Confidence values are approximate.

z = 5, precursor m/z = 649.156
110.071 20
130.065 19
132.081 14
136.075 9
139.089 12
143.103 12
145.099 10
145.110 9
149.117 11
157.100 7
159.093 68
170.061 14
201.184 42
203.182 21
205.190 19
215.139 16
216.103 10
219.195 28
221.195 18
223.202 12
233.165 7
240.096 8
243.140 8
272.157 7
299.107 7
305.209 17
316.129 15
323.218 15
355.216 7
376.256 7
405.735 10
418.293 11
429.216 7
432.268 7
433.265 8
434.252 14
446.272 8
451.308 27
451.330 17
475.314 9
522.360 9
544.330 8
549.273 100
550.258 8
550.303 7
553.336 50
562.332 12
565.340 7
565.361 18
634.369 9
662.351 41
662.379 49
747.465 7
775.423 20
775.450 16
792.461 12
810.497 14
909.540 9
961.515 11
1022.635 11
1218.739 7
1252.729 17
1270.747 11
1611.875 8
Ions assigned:
m/z 1218.739: y5
m/z 434.252: b1 +(itraq8)-E
m/z 549.273: b2 +D
m/z 662.379: b3 +L
m/z 775.450: b4 +I
m/z 961.515: b5 +W
m/z 1611.875: b11-H2O
m/z 634.369: a3
m/z 110.071: imm H
m/z 136.075: imm Y
m/z 159.093: imm W
m/z 305.209: intact tag
Peptide: (itraq8)-EDLIWELLNQAQEHYGK(itraq8)DK(itraq8) (0.90)
Modified residues: an iTRAQ 8-plex tag on the N-terminus, an iTRAQ 8-plex tag on K17 and an iTRAQ 8-plex tag on K19; Calculated monoisotopic mass: 3240.7547 Da; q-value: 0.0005; From protein: Serotransferrin (TF, A0ABI7XZV6); Residues: 284-302

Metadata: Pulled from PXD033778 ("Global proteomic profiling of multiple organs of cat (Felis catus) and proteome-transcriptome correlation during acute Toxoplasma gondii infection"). The biological source of the sample is Felis catus. Sample conditions: time: 7 days post-infection. Digestion of the proteins employed trypsin. Measurements were performed with TripleTOF 5600 as the instrument.